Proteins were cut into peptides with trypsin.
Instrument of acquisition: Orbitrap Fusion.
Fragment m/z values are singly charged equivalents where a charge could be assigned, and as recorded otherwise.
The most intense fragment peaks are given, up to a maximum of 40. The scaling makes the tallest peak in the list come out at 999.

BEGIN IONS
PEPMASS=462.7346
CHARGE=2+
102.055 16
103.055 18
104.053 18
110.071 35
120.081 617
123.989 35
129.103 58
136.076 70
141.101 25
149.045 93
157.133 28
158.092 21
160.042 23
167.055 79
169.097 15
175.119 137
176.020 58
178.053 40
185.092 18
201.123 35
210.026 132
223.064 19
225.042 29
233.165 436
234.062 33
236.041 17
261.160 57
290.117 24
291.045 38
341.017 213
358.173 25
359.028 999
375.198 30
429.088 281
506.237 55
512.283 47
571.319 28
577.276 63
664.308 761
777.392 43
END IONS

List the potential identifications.
FISAMAER
Chance of being right: 0.99

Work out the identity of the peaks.
imm E (102.06); imm M (104.05); imm F (120.08); y1-NH3 (158.09); y1 (175.12); int. IS (201.12); a2 (233.17); b2 (261.16); int. SAM (290.12); y3-NH3 (358.17); y3 (375.20); y4 (506.24); y5 (577.28); y6 (664.31); y7 (777.39)

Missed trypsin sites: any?
No missed sites.

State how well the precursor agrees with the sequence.
From the calculated m/z, 462.7340, an error of +1.3 ppm follows.

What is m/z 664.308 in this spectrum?
What appears at m/z 664.308 is y6, namely the last 6 residues (SAMAER), charge 1+.